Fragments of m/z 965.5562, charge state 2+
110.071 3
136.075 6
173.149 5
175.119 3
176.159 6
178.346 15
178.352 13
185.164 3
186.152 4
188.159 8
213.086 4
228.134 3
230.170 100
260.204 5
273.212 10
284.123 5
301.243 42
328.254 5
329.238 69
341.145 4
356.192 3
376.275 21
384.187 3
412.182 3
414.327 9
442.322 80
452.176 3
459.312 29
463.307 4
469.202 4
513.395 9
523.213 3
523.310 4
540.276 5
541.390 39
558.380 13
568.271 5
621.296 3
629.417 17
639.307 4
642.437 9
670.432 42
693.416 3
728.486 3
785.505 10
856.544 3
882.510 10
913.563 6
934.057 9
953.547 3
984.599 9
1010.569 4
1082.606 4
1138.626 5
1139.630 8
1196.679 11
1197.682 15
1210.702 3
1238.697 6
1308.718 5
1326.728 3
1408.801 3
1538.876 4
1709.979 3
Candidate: (+229.16)-VLVEPDAGAGVAVM(+15.99)K(+229.16)
Match confidence: secure
Error: -1.7 ppm
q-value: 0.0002
Protein's organism: Homo sapiens
Precursor neutral mass: 1929.098 Da
Ion assignments:
230.170: whole tag
442.322: b2
329.238: b1
301.243: a1
670.432: b4
541.390: b3
459.312: y2-64
376.275: y1
629.417: y4-64
1197.682: y11-64 M+1
558.380: y3-64
1196.679: y11-64
882.510: b6
785.505: y6-64
513.395: a3
984.599: y9-64
642.437: a4
414.327: a2
913.563: y8-64
1138.626: b10
284.123: internal PDA
1010.569: b8
213.086: internal PD
341.145: internal PDAG
523.310: y2
469.202: internal PDAGAG
412.182: internal PDAGA
953.547: b7
856.544: y7-64
693.416: y4
728.486: y5-64
228.134: internal AGV

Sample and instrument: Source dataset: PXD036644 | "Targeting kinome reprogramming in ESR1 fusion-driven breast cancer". The study's record names Homo sapiens and Mus musculus. Sample details: material: patient-derived xenograft tumor; clinical group: ER-positive breast cancer; fraction: 05. The proteins underwent trypsin digestion. The peptide ions were fragmented by HCD; the mass spectrometer was LTQ Orbitrap.